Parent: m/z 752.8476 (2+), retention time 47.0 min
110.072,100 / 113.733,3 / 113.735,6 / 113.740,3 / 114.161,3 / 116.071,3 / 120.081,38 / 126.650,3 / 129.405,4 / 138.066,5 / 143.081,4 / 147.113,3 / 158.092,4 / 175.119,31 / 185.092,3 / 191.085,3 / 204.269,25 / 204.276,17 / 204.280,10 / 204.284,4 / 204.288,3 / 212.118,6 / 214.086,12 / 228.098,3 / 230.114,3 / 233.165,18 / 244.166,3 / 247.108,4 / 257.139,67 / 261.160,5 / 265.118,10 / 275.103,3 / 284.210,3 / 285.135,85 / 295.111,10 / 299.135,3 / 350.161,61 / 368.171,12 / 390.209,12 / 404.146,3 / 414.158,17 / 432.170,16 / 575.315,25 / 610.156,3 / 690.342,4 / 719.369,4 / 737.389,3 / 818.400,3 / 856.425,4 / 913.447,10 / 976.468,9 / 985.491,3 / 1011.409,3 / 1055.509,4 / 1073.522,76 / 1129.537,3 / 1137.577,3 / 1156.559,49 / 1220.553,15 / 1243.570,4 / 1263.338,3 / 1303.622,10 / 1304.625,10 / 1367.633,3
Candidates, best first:
  HFM(+15.99)PSAQDLTADR [99%]
Mods: oxidation on M3
Molecular formula: C63H97N19O22S
Calculated monoisotopic mass: 1503.6776 Da
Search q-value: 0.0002
Fragment matches: imm(H) 110.072, imm(F) 120.081, y1-NH3+ 158.092, y1+ 175.119, internal-PS 185.092, a2+ 257.139, b2+ 285.135, internal-FM(+15.99) 295.111, b3-CH4SO+ 368.171, b3-H2O+ 414.158, b3+ 432.170, y5+ 575.315, y6+ 690.342, y7+ 818.400, y9+ 976.468, y10-H2O+ 1055.509, y10+ 1073.522, y11-CH4SO+ 1156.559, y11+ 1220.553, y12-CH4SO+ 1303.622, y12-CH4SO+ isotope 1304.625, y12+ 1367.633
Likely interfering peptide: FLEEAGHTIDGGTR [z=2] - b2+ 261.160, y4+ 390.209, y7+ 719.369, y8+ 856.425, y9+ 913.447

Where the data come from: Proteolytic enzyme: trypsin. Recorded on Q Exactive.